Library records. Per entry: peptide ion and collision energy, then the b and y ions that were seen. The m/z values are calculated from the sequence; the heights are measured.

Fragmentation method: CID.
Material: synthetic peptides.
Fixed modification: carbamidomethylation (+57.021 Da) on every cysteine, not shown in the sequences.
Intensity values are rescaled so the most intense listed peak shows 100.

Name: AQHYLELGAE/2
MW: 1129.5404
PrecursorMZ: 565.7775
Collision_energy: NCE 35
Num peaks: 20
219.098 9 y2+
276.119 15 y3+
337.162 4 b3+
371.680 3 b6++
389.203 27 y4+
428.222 6 b7++
456.732 14 b8++
466.230 2 y8++
492.251 100 b9++
500.225 12 b4+
518.246 15 y5+
530.259 5 y9++
613.309 22 b5+
631.330 4 y6+
742.352 38 b6+
794.393 5 y7+
855.436 52 b7+
912.457 28 b8+
931.452 2 y8+
983.495 51 b9+

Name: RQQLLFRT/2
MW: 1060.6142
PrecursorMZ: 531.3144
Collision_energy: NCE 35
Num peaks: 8
413.226 14 b3+
423.235 7 y3+
471.785 100 b7++
639.394 86 b5+
649.403 14 y5+
777.462 21 y6+
786.462 57 b6+
905.520 36 y7+

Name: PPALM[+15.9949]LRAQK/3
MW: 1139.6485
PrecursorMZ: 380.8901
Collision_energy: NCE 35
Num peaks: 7
147.113 2 y1+
398.231 2 b7++
433.749 1 b8++
438.260 3 y7++
473.779 10 y8++
497.779 9 b9++
522.305 100 y9++

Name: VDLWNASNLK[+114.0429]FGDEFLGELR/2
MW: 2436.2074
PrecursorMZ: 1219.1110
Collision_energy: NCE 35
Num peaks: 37
417.246 1 y3+
474.267 12 y4+
514.266 2 b4+
587.351 10 y5+
628.309 4 b5+
699.346 6 b6+
712.862 1 y11++
734.420 14 y6+
769.404 3 y12++
786.378 3 b7+
826.426 1 y13++
863.462 31 y7+
869.942 2 y14++
900.421 4 b8+
905.460 4 y15++
962.482 11 y16++
978.489 12 y8+
1013.505 23 b9+
1035.510 68 y9+
1055.521 11 y17++
1075.513 2 b18++
1112.063 28 y18++
1169.577 3 y19++
1182.579 100 y10+
1255.643 14 b10+
1402.711 9 b11+
1424.717 55 y11+
1459.733 2 b12+
1537.801 20 y12+
1574.760 10 b13+
1651.844 20 y13+
1703.802 4 b14+
1738.876 32 y14+
1809.913 15 y15+
1850.871 3 b15+
1923.956 10 y16+
1963.955 7 b16+

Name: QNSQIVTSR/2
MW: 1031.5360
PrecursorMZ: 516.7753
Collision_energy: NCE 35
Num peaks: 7
243.109 4 b2+
262.151 17 y2+
363.199 100 y3+
462.267 91 y4+
575.351 30 y5+
703.410 9 y6+
790.442 17 y7+

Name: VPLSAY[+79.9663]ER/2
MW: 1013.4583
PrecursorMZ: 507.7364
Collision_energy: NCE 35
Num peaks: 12
197.128 6 b2+
310.213 5 b3+
397.245 2 b4+
409.676 7 y6++
458.202 100 y7++
468.282 2 b5+
547.191 6 y3+
618.228 10 y4+
705.260 32 y5+
818.344 21 y6+
840.354 1 b7+
915.397 4 y7+

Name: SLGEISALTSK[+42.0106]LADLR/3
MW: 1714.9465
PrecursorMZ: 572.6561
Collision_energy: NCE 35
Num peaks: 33
175.119 9 y1+
201.123 20 b2+
202.119 2 y3++
258.145 4 b3+
288.203 33 y2+
294.179 7 y5++
379.232 6 y6++
387.187 14 b4+
403.230 80 y3+
422.748 22 y7++
473.272 23 y8++
474.267 100 y4+
500.271 21 b5+
529.814 17 y9++
565.332 28 y10++
587.304 62 b6+
608.848 24 y11++
621.851 99 b12++
657.369 81 b13++
658.341 20 b7+
665.390 17 y12++
714.883 21 b14++
729.912 2 y13++
757.457 6 y6+
758.422 68 y14++
771.425 57 b8+
844.489 7 y7+
872.472 10 b9+
945.536 4 y8+
959.504 5 b10+
1129.658 16 y10+
1242.694 1 b12+
1428.758 4 b14+

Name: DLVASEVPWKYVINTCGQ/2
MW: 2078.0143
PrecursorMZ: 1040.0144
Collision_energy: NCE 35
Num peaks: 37
328.187 2 b3+
364.129 8 y3+
399.224 2 b4+
465.176 11 y4+
486.256 2 b5+
563.301 2 b10++
579.219 30 y5+
615.298 11 b6+
683.335 1 y11++
692.303 26 y6+
694.366 4 b12++
714.367 38 b7+
750.909 3 b13++
791.372 7 y7+
807.930 3 b14++
811.420 2 b8+
840.906 2 y14++
858.454 14 b15++
876.425 6 y15++
925.959 3 y16++
938.469 8 b16++
954.435 11 y8+
966.980 10 b17++
982.501 2 y17++
997.499 6 b9+
1082.530 8 y9+
1125.594 5 b10+
1268.609 2 y10+
1288.657 14 b11+
1365.662 100 y11+
1387.726 71 b12+
1464.730 10 y12+
1500.810 95 b13+
1593.773 2 y13+
1614.853 27 b14+
1680.805 3 y14+
1715.900 17 b15+

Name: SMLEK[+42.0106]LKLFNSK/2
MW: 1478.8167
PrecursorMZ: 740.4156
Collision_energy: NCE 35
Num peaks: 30
219.080 5 b2+
234.145 10 y2+
332.164 10 b3+
348.188 36 y3+
368.721 4 y6++
372.702 2 b6++
425.263 6 y7++
436.749 2 b7++
461.206 11 b4+
493.291 3 b8++
495.256 54 y4+
510.316 28 y8++
566.825 6 b9++
574.837 31 y9++
608.340 100 y5+
623.847 7 b10++
631.312 84 b5+
667.363 13 b11++
696.900 17 y11++
736.435 4 y6+
744.396 13 b6+
849.519 59 y7+
872.491 15 b7+
985.575 47 b8+
1019.625 43 y8+
1132.643 45 b9+
1148.667 36 y9+
1246.686 19 b10+
1261.751 16 y10+
1333.718 12 b11+

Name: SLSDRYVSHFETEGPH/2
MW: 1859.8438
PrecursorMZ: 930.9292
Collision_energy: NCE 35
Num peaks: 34
310.151 28 y3+
403.182 3 b4+
439.194 7 y4+
523.257 3 b9++
540.241 42 y5+
559.283 14 b5+
596.791 7 b10++
651.791 17 y11++
661.312 14 b11++
669.284 25 y6+
711.836 11 b12++
722.347 11 b6+
729.842 100 y12++
776.357 14 b13++
787.355 8 y13++
804.868 33 b14++
816.352 55 y7+
821.415 74 b7+
830.871 18 y14++
853.394 50 b15++
887.413 5 y15++
908.447 57 b8+
953.411 33 y8+
1040.443 72 y9+
1045.506 67 b9+
1139.512 11 y10+
1192.575 52 b10+
1302.575 14 y11+
1321.617 72 b11+
1422.665 8 b12+
1551.707 85 b13+
1573.703 2 y13+
1608.729 47 b14+
1705.782 2 b15+